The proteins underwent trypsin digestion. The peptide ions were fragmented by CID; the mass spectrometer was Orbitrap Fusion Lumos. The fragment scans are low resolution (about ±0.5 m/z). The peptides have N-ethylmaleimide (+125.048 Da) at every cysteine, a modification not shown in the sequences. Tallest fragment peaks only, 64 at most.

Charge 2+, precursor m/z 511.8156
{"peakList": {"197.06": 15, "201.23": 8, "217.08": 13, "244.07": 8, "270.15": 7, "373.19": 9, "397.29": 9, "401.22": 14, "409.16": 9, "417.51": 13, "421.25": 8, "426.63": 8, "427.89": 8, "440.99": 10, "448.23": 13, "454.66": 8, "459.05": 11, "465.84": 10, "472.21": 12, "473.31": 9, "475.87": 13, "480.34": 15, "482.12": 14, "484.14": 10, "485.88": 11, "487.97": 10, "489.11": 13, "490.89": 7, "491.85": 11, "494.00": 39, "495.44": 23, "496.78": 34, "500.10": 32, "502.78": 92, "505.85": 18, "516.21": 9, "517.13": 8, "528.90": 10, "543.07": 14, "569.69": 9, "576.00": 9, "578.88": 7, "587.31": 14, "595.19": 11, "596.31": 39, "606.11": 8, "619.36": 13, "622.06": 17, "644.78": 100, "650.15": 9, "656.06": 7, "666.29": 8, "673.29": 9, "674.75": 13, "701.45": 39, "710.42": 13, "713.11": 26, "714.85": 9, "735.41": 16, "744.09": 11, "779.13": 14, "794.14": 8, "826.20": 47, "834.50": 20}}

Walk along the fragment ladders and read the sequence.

At charge 2+, a precursor m/z of 511.8156 gives a neutral mass of 1021.617 Da.

Reading from the C-terminal end, the y series starts at water plus a proton (19.018):
y2 244.07: +225.05 = a gap that fits K/Q + P (order open)
y? 472.21: +228.14 = a gap, not read here
y? 543.07: +70.86 = A
y? 656.06: +112.99 = L/I
y? 713.11: +57.05 = G
y? 826.20: +113.09 = L/I
From the last y ion to the whole peptide (MH+): 196.42 = a gap that fits P + V (order open)

b ladder, starting at 1.007 for a proton, read from the N-terminus:
b2 197.06: +196.05 = a gap that fits P + V (order open)
b? 650.15: +453.09 = a gap, not read here
b? 779.13: +128.98 = E
End of the b ladder to MH+ - H2O: 225.48 = a gap that fits K/Q + P (order open)

b 650.15 plus y 472.21 differs from the neutral mass plus two protons by 98.73 = V

Together the steps give (196.05 Da)LGLAVE(225.05 Da), with each open stretch written as its mass. I and L are not distinguished.

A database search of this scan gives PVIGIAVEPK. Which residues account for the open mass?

196.05 = PV (calculated 196.121)
225.05 = PK (calculated 225.148)
Its calculated mass is 1021.617 Da, and the precursor gives 1021.617.

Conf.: firm, 99%
Labelled peaks: [(197.06, "b2"), (244.07, "y2"), (472.21, "y4"), (502.78, "prec-18^2+"), (543.07, "y5"), (650.15, "b7"), (656.06, "y6"), (713.11, "y7"), (779.13, "b8"), (826.20, "y8")]